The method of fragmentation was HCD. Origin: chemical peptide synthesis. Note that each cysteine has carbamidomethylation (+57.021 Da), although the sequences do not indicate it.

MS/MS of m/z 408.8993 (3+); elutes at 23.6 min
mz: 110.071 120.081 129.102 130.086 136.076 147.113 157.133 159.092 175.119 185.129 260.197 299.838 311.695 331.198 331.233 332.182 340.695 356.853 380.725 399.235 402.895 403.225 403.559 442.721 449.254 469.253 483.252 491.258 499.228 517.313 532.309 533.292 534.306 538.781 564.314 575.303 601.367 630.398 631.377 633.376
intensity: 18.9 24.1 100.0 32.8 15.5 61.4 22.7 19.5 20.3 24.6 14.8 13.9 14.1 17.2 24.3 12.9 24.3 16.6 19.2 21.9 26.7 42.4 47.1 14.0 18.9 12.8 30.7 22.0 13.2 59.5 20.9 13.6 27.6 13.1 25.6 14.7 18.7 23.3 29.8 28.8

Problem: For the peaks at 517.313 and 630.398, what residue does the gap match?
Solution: The gap is 113.085, which matches leucine or isoleucine (L/I), residue mass 113.084.

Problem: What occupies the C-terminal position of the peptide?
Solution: Lysine, written K.

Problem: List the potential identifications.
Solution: NKHSQIWAIK - 0.99

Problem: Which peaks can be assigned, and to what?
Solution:
110.071,immonium H
129.102,y1-H2O
130.086,y1-NH3
147.113,y1
159.092,immonium W
260.197,y2
331.233,y3
402.895,precursor-H2O^3+
403.225,precursor-NH3^3+
403.559,precursor-NH3^3+ iso1
483.252,b8^2+
517.313,y4
630.398,y5

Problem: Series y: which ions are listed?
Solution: y1, y2, y3, y4 and y5.